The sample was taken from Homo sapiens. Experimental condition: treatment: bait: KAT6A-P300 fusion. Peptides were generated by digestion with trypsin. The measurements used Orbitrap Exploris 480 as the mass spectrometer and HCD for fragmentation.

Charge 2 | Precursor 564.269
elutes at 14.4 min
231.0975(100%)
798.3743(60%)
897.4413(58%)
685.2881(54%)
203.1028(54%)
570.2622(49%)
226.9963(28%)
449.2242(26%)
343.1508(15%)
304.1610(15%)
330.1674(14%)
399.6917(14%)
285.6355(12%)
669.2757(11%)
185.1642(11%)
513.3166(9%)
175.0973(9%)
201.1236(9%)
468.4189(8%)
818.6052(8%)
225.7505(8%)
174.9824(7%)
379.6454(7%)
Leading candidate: TEVLDHEER
Chance of being right: 99%
Modifications: none
Calculated monoisotopic mass: 1126.5255 Da
Backbone bonds with an ion: 5 of 8
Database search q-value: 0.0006
Measured neutral mass: 1126.523 Da
Peak labels:
- 231.0975: b2
- 798.3743: y6
- 897.4413: y7
- 685.2881: y5
- 203.1028: a2
- 570.2622: y4
- 449.2242: y7²⁺
- 343.1508: y5²⁺
- 304.1610: y2
- 330.1674: b3
- 399.6917: y6²⁺
- 285.6355: y4²⁺